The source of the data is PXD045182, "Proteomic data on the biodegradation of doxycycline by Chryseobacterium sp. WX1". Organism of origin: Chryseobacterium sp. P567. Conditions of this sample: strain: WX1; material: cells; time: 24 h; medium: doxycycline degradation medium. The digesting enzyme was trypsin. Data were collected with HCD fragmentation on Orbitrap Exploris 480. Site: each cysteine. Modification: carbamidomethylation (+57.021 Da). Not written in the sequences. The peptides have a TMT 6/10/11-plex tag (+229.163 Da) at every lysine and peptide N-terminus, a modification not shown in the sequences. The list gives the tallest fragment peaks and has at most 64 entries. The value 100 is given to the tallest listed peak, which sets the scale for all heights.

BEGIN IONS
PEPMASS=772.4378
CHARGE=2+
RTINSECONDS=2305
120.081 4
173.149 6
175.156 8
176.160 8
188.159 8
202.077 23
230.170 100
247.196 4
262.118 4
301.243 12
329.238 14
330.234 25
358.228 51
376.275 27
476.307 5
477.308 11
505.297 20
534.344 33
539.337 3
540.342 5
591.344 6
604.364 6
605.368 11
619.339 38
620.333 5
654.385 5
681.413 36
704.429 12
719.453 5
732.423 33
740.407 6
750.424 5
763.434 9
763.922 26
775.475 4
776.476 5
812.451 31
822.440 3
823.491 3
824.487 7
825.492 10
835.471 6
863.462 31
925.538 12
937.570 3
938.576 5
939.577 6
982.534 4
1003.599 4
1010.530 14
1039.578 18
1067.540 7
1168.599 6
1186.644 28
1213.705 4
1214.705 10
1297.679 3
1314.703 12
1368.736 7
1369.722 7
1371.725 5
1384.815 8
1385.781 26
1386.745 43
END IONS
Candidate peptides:
* QFNLMFGTK | 0.99
Mods: only the fixed ones
Formula: C66[13C]8H116N14[15N]2O17S
Monoisotopic mass: 1542.8634 Da
Mass error: -1.5 ppm
Intensity explained: 63%
Bond coverage: 7 of 8
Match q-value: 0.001
Measured neutral mass: 1542.861 Da
Stretches of unproven order: G7-T8
What each peak is: 120.08 F immonium; 230.17 tag ion; 262.12 internal-FN; 330.23 a(1); 358.23 b(1); 376.28 y(1); 505.30 b(2); 534.34 y(3); 591.34 a(3); 619.34 b(3); 681.41 y(4); 704.43 a(4); 732.42 b(4); 763.43 prec-H2O++; 763.92 prec-NH3++; 812.45 y(5); 835.47 a(5); 863.46 b(5); 925.54 y(6); 982.53 a(6); 1010.53 b(6); 1039.58 y(7); 1168.60 b(8); 1186.64 y(8)